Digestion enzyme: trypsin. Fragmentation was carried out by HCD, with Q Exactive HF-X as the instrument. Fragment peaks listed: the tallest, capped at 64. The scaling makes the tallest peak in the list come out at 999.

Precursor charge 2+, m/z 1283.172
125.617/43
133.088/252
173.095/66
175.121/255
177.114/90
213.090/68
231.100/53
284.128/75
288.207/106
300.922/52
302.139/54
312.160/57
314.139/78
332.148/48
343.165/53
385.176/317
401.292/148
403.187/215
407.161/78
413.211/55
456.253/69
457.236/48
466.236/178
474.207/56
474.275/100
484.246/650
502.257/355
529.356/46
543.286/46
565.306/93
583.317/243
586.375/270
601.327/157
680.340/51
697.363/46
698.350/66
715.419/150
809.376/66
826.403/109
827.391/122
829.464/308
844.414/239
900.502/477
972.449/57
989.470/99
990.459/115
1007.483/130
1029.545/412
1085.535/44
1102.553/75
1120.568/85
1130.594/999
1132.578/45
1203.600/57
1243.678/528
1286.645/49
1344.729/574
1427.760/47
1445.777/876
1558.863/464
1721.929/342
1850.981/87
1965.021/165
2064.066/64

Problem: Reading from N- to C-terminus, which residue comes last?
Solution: Arginine, written R.

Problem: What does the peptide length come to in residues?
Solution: A total of 23 residues.

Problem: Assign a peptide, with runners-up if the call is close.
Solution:
  ATETVVNEYLTTLTEANEGQLIR - 99%

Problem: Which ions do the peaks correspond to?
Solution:
b2 173.095
y1 175.121
internal TE-H2O 213.090
internal TE 231.100
b3-H2O 284.128
y2 288.207
b3 302.139
internal TET-H2O 314.139
internal TET 332.148
internal VNE 343.165
b4-H2O 385.176
y3 401.292
b4 403.187
internal NEY 407.161
b5-H2O 484.246
b5 502.257
y4 529.356
b6-H2O 583.317
y5 586.375
b6 601.327
b7-H2O 697.363
b7-NH3 698.350
y6 715.419
b8-H2O 826.403
b8-NH3 827.391
y7 829.464
b8 844.414
y8 900.502
b9-H2O 989.470
b9-NH3 990.459
b9 1007.483
y9 1029.545
b10-H2O 1102.553
b10 1120.568
y10 1130.594
b11-H2O 1203.600
y11 1243.678
y12 1344.729
y13-H2O 1427.760
y13 1445.777
y14 1558.863
y15 1721.929
y16 1850.981
y17 1965.021

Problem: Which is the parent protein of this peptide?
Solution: 2-succinyl-5-enolpyruvyl-6-hydroxy-3-cyclohexene-1-carboxylate synthase (menD, A0A7Z8CZF7, Carnobacterium divergens), residues 367 to 389.